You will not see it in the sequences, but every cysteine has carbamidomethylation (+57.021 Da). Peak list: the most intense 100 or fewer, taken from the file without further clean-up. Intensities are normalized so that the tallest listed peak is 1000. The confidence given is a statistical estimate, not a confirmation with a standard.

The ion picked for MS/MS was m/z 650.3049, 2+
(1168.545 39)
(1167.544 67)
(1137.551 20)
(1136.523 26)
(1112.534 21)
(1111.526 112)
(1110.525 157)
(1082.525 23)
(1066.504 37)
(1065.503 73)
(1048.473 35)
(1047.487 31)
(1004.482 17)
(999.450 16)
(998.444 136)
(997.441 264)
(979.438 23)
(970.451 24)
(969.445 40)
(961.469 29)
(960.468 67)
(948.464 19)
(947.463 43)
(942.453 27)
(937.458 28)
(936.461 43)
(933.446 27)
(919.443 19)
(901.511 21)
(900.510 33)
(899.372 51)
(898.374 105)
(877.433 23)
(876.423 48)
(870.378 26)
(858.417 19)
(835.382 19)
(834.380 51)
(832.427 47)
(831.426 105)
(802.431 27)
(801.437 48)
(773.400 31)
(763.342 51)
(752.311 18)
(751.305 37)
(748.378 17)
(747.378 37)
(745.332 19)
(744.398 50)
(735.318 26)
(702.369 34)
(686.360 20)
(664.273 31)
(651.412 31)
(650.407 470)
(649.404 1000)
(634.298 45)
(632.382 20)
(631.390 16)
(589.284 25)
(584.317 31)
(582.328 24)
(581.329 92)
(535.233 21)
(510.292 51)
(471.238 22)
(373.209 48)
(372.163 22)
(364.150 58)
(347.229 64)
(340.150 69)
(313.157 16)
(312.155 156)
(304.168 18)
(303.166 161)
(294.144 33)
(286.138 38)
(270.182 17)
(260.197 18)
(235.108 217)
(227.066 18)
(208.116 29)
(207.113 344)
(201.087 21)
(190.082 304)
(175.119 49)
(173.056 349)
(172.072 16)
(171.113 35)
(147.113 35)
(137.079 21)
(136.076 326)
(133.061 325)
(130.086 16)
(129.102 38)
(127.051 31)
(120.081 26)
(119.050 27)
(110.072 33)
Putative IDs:
1. YAEYSHFVLGN 99%
Mods: none
Monoisotopic mass: 1298.5932 Da
Share of listed intensity explained: 53%
Cleavages seen: 9 of 10
Protein: Angiopoietin-related protein 7 (ANGPTL7, O43827)
Location: 232-242
Order not shown by the fragments: Y1-A2
What each peak is: 110.072 immonium H, 120.081 immonium F, 133.061 y1, 136.076 immonium Y, 137.079 immonium Y iso1, 171.113 int(LG), 172.072 y2-H2O, 173.056 y2-NH3, 190.082 y2, 201.087 int(AE), 207.113 a2, 208.116 a2 iso1, 235.108 b2, 270.182 int(VLG), 286.138 y3-NH3, 303.166 y3, 304.168 y3 iso1, 364.150 b3, 372.163 int(SHF), 471.238 int(SHFV), 535.233 int(YSHF), 686.360 y6, 751.305 b6, 752.311 b6 iso1, 773.400 y7, 870.378 a7, 898.374 b7, 899.372 b7 iso1, 936.461 y8, 937.458 y8 iso1, 969.445 a8, 970.451 a8 iso1, 979.438 b8-H2O, 997.441 b8, 998.444 b8 iso1, 999.450 b8 iso2, 1047.487 y9-H2O, 1048.473 y9-NH3, 1065.503 y9, 1066.504 y9 iso1, 1082.525 a9, 1110.525 b9, 1111.526 b9 iso1, 1112.534 b9 iso2, 1167.544 b10, 1168.545 b10 iso1

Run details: Sampled organism(s): Homo sapiens. The peptide ions were fragmented by HCD.